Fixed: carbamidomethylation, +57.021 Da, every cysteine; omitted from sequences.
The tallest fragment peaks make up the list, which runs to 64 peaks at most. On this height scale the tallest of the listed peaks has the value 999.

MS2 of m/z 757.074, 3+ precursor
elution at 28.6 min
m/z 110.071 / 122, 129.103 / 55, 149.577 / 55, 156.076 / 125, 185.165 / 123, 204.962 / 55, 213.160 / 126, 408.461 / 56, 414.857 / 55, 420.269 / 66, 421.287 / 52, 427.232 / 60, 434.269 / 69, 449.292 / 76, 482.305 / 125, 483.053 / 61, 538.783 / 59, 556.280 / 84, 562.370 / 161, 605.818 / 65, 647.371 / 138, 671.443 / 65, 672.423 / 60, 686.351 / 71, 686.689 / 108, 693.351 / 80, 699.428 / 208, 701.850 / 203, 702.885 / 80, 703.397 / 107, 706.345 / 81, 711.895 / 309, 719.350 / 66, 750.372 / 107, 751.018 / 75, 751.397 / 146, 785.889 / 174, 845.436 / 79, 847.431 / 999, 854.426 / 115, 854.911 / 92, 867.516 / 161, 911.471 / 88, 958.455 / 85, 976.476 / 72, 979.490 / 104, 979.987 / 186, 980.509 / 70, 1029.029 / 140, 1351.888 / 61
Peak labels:
y6	693.351
y7	750.372
y8	847.431
y9	976.476
y13++	701.850
y15++	785.889
y16++	854.426
y18++	979.490
y19++	1029.029
y19+++	686.351
b2	213.160
b4	449.292
b5	562.370
b6	699.428
b8	867.516
b8++	434.269
b12++	647.371
b13++	711.895
y1-H2O	129.103
y9-H2O	958.455
y16-H2O++	845.436
b13-H2O++	702.885
a2	185.165
precursor-NH3+++	751.397
internal-PSNK	427.232
immonium H	110.071
y19+++ isotope	686.689
y18++ isotope	979.987
Ranked matches:
#1 IVVHLHPAPSNKEPGPFQSSK [99%]
Chemical formula: C103H161N29O29
Theoretical neutral mass: 2268.2015 Da
Bonds covered: 10 of 20
Species: Mus musculus
Order taken from the database: I1-V2, P7-A8, P9-K12, P16-K21

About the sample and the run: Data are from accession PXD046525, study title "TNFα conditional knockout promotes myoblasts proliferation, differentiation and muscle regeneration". Biological source: Mus musculus. The sample: material: primary myoblasts; genotype: floxed control (Tnf flox); time: 2 days differentiation; extract: cytoplasmic protein fraction. Enzymatic digestion was performed using trypsin. Data were collected with HCD fragmentation on Orbitrap Exploris 480.